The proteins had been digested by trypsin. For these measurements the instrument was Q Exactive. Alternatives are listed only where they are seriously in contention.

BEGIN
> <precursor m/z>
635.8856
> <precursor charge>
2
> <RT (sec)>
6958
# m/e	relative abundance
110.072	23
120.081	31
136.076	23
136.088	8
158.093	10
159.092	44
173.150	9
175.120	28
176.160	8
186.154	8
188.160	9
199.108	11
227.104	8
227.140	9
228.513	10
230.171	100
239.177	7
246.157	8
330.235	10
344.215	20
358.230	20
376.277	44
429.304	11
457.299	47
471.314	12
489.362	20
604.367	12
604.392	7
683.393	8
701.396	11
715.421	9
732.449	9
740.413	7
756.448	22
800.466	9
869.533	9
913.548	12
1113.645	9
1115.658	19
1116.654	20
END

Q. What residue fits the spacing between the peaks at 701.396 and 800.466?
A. Measured gap 99.070 versus residue mass 99.068: a match to valine (V).

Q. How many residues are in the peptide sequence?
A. 10 residues in total.

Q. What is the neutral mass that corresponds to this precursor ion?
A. Evaluating 2 × (m/z − 1.00728) gives 1269.757 Da.

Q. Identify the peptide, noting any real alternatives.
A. [TMT6plex]-QLVGELVGAR
Match probability: 99%

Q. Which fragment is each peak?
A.
- 158.093: y1-NH3
- 175.120: y1
- 230.171: whole tag
- 246.157: y2
- 330.235: a1
- 358.230: b1
- 471.314: b2
- 701.396: y7
- 756.448: b5
- 800.466: y8
- 869.533: b6
- 913.548: y9